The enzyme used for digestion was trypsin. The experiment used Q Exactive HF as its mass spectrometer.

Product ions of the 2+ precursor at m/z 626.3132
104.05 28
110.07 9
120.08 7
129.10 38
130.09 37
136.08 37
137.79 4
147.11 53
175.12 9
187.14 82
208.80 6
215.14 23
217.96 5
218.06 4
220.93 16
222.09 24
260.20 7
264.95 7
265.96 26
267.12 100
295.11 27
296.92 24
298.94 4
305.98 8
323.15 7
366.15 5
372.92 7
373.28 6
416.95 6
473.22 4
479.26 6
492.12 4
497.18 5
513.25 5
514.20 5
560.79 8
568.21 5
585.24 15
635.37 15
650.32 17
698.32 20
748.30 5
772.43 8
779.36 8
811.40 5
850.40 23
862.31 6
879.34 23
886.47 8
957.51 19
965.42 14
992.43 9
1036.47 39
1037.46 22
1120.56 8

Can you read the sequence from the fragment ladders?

Since the precursor at m/z 626.3132 has charge 2+, its neutral mass is 1250.612 Da.

Reading from the C-terminal end, the y series starts at water plus a proton (19.018):
y1 147.11: +128.09 = K
y2 260.20: +113.09 = L/I
y3 373.28: +113.08 = L/I
y5 635.37: +262.09 = a gap that fits D + F, or M + M (order open)
y6 772.43: +137.06 = H
y7 886.47: +114.04 = N
y8 957.51: +71.04 = A
y9 1120.56: +163.05 = Y
Gap between the last y ion and the whole peptide (MH+): 131.06 = M

b-ion ladder, read starting at the N-terminus, from a single proton (1.007):
b2 295.11: +294.10 = a gap that fits F + M(+15.99), or M + Y (order open)
b3 366.15: +71.04 = A
b 879.34: +513.19 = a gap of unknown composition
b 992.43: +113.09 = L/I
Delta (MH+ - H2O - last b): 241.18 = a gap that fits K + L/I (order open)

What the steps support is MYANH<gap 262.09>LLK; they leave the rest open. Each L may be isoleucine.

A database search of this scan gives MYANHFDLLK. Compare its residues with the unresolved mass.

- FD: calculated 262.095, observed 262.09
Whole peptide: calculated 1250.612 Da, measured 1250.612.

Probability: 0.99
Marked peaks:
- 104.05: immonium M
- 110.07: immonium H
- 120.08: immonium F
- 129.10: y1-18
- 130.09: y1-17
- 136.08: immonium Y
- 147.11: y1
- 260.20: y2
- 267.12: a2
- 295.11: b2
- 323.15: internal ANH
- 366.15: b3
- 373.28: y3
- 479.26: y8^2
- 514.20: internal NHFD
- 560.79: y9^2
- 635.37: y5
- 772.43: y6
- 862.31: b7-17
- 879.34: b7
- 886.47: y7
- 957.51: y8
- 992.43: b8
- 1120.56: y9